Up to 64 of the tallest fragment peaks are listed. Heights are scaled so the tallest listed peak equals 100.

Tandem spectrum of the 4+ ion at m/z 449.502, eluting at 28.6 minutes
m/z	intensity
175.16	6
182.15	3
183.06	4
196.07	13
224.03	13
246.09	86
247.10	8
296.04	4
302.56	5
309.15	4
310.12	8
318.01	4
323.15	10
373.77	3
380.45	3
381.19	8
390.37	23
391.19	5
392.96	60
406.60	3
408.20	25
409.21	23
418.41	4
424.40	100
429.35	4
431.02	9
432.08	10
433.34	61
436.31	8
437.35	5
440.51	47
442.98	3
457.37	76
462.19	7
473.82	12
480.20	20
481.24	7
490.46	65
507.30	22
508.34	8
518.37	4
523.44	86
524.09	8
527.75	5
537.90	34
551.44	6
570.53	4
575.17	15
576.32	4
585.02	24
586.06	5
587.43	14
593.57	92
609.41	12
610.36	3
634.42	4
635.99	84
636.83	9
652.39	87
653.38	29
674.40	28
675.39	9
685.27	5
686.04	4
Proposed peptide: QVVVVPVKAEHEAYAR - 99%
PTMs: none | Calculated monoisotopic mass: 1793.9788 Da | Matched intensity: 51% | Order taken from the database: Q1-V2, A9-H11, A13-Y14
Marked peaks: y1 at 175.16 | y2 at 246.09 | b3-H2O at 309.15 | b3-NH3 at 310.12 | b4-H2O at 408.20 | y11³⁺ at 424.40 | y12³⁺ at 457.37 | y4-H2O at 462.19 | y8²⁺ at 473.82 | y4 at 480.20 | y4 13C at 481.24 | y13³⁺ at 490.46 | b5-H2O at 507.30 | y14³⁺ at 523.44 | y9²⁺ at 537.90 | b11-H2O²⁺ at 585.02 | y10²⁺ at 587.43 | y5 at 609.41 | y5 13C at 610.36 | y11²⁺ at 635.99

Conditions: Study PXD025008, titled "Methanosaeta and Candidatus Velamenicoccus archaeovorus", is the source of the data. Conditions of this sample: run type: fraction series; organism: Methanosaeta and Candidatus Velamenicoccus archaeovorus (enrichment culture); material: cells; medium: methanogenic medium with limonene as carbon source; extract: 10 000 S pellet (10kS cells); fraction: gel slice 01. Proteins were subjected to digestion with trypsin. The measurements used LTQ Orbitrap Velos as the mass spectrometer and CID for fragmentation. Fragments were measured at unit resolution, so match them within 0.5 m/z.